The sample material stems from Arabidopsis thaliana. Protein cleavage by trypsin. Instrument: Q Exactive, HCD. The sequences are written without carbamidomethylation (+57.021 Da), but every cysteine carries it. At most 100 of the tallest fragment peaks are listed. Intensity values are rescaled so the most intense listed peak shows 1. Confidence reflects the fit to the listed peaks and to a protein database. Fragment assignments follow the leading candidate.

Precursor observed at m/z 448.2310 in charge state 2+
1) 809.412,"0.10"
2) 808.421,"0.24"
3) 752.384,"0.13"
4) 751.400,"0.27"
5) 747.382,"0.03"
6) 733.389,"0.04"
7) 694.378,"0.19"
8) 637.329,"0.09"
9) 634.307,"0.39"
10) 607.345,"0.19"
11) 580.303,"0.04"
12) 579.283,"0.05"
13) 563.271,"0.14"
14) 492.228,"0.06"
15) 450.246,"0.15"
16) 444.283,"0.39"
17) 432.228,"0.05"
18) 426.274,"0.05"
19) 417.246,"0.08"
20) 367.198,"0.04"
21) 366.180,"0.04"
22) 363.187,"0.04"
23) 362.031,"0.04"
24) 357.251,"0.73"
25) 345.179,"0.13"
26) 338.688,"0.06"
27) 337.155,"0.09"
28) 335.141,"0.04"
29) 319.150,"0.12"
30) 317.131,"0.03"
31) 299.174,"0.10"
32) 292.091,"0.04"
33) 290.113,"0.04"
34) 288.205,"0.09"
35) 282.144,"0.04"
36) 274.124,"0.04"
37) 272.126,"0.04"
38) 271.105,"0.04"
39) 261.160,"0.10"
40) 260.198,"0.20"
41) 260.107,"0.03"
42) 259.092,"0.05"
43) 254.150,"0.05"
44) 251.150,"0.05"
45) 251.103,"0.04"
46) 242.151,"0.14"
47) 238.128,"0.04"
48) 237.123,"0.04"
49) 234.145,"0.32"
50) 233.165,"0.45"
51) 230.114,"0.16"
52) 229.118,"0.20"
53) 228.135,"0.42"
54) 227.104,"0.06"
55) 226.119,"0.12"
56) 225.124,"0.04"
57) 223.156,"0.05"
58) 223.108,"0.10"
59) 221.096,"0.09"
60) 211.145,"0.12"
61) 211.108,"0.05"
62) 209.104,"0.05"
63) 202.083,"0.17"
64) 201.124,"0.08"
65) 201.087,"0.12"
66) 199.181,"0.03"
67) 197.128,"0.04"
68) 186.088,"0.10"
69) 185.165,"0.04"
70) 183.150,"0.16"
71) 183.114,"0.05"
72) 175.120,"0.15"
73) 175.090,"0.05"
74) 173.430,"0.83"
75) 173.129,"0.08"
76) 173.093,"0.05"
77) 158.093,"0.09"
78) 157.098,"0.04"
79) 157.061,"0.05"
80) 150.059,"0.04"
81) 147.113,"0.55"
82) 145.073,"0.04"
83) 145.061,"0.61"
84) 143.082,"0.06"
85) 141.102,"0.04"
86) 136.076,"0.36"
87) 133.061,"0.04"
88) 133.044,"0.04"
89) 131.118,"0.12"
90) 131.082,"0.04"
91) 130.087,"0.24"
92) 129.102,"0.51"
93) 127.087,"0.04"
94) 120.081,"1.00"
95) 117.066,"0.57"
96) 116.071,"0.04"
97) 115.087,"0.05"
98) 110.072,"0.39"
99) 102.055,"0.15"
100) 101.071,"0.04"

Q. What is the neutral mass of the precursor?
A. 894.447 Da [(m/z − 1.00728) × 2].

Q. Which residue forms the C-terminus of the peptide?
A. Lysine (K)

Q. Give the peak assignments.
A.
147.113 → y1 +K
260.198 → y2 +L
357.251 → y3 +P
444.283 → y4 +S
607.345 → y5 +Y
694.378 → y6 +S
751.400 → y7 +G
808.421 → y8 +G
145.061 → b2 +SG
202.083 → b3 +G
129.102 → y1-H2O
130.087 → y1-NH3
426.274 → y4-H2O
338.688 → y6-H2O 2+
733.389 → y7-H2O
367.198 → y7-H2O 2+
271.105 → b4-H2O
117.066 → a2
136.076 → imm. Y

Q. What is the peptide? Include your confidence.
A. SGGSYSPLK
Confidence: 0.99